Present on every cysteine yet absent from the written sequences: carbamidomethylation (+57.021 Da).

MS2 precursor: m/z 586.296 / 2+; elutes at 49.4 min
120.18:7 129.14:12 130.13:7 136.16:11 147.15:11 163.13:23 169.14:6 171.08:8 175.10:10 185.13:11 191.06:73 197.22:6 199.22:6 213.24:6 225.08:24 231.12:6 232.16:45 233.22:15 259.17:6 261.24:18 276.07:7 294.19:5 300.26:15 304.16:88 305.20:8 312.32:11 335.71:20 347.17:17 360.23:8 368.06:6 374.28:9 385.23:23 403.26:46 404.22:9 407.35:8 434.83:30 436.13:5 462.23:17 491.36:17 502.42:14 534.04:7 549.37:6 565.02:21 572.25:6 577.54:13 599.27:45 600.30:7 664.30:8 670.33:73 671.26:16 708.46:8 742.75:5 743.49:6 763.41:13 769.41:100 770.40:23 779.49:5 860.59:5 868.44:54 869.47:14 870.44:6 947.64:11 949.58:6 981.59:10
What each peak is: 120.18 is immonium F, 163.13 is a1, 175.10 is y1, 191.06 is b1, 232.16 is y2, 276.07 is a2, 300.26 is y5^2+, 304.16 is b2, 335.71 is y6^2+, 347.17 is y3, 385.23 is b3-H2O, 403.26 is b3, 404.22 is b3 isotope, 434.83 is y8^2+, 462.23 is y4, 491.36 is y9^2+, 502.42 is b4, 577.54 is parent-H2O^2+, 599.27 is y5, 600.30 is y5 isotope, 670.33 is y6, 671.26 is y6 isotope, 769.41 is y7, 770.40 is y7 isotope, 868.44 is y8, 869.47 is y8 isotope, 981.59 is y9
Peptide call: [+43.0058]-FLVVAHDDGR (fairly confident, 90%)
Mods: carbamylation on the N-terminus
Formula: C51H78N16O16
Bonds covered: 9 of 9
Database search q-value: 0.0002
Protein: Fascin (Fscn1, Q61553)
Position in protein: 91-100
Stretches of unproven order: none

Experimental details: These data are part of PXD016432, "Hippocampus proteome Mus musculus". Source organism: Mus musculus. Enzyme used for proteolysis: trypsin. Mass spectrometer: Orbitrap Fusion ETD. Fragmentation method: HCD. Fragment tolerance: 0.5 m/z.